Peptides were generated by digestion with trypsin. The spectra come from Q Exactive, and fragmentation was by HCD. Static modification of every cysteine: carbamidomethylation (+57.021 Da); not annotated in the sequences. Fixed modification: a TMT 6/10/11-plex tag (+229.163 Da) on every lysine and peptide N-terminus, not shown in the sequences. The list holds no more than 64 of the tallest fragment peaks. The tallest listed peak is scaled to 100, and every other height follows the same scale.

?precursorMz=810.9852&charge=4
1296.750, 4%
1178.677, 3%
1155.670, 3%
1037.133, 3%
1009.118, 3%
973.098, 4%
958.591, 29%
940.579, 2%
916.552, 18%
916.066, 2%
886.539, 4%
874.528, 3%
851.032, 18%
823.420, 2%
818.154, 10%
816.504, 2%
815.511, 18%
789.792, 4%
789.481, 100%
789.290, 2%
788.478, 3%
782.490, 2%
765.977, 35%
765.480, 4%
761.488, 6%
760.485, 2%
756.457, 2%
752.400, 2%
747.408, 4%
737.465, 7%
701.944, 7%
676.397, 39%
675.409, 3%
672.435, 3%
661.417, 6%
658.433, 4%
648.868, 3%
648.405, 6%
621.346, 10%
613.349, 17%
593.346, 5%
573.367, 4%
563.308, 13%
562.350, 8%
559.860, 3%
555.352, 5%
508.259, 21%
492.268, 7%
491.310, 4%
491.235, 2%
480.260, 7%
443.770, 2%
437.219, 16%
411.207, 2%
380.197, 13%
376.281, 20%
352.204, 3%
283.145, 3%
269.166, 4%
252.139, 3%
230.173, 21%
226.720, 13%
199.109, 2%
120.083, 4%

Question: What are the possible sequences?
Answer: FDAILPPGQGAIMAVGASKPTVVADK
Match confidence: 99%

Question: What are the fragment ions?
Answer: 376.281 y1 +K, 491.310 y2 +D, 562.350 y3 +A, 661.417 y4 +V, 760.485 y5 +V, 958.591 y7 +PT, 658.433 y8^2+ +K, 701.944 y9^2+ +S, 737.465 y10^2+ +A, 765.977 y11^2+ +G, 815.511 y12^2+ +V, 851.032 y13^2+ +A, 916.552 y14^2+ +M, 973.098 y15^2+ +I, 1037.133 y17^2+ +GA, 818.154 y21^3+, 492.268 b2 +FD, 563.308 b3 +A, 676.397 b4 +I, 789.481 b5 +L, 886.539 b6 +P, 1296.750 b11, 940.579 y7-H2O, 648.405 a4, 761.488 a5, 199.109 PT internal, 252.139 PPG internal, 283.145 PGQ internal, 380.197 PPGQ internal, 411.207 PGQGA internal, 437.219 PPGQG internal, 508.259 PPGQGA internal, 573.367 GASK internal, 120.083 imm(F), 230.173 tag ion